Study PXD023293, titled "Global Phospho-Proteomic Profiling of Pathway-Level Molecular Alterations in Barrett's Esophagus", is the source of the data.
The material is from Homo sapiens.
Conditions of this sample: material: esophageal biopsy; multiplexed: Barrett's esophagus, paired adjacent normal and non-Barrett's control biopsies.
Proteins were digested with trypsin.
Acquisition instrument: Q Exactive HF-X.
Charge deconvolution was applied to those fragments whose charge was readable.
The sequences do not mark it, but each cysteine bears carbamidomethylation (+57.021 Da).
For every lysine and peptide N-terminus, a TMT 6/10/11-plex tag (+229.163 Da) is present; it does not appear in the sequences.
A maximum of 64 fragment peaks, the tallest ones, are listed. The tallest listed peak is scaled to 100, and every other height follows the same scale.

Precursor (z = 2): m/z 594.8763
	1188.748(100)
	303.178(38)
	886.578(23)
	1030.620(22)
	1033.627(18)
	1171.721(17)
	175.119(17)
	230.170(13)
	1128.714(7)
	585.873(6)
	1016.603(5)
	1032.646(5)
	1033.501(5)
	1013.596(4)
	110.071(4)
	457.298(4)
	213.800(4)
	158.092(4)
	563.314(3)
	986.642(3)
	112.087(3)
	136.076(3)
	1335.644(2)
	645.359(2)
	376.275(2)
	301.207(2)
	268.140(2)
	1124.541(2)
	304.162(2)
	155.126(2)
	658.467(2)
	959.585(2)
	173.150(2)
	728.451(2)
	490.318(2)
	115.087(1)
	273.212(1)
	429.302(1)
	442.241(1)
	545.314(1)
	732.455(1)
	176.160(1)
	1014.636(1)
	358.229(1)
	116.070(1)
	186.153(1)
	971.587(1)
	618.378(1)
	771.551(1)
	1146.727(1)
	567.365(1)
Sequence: AKLDAGR
Confidence: 60%
Measured neutral mass: 1187.738 Da
Peak identities:
112.087,R-NH3 immonium
158.092,y1-NH3
175.119,y1
230.170,intact tag
273.212,a1
301.207,b1
303.178,y3
585.873,p-H2O++
658.467,b2
771.551,b3
886.578,b4
986.642,a6
1014.636,b6
1188.748,p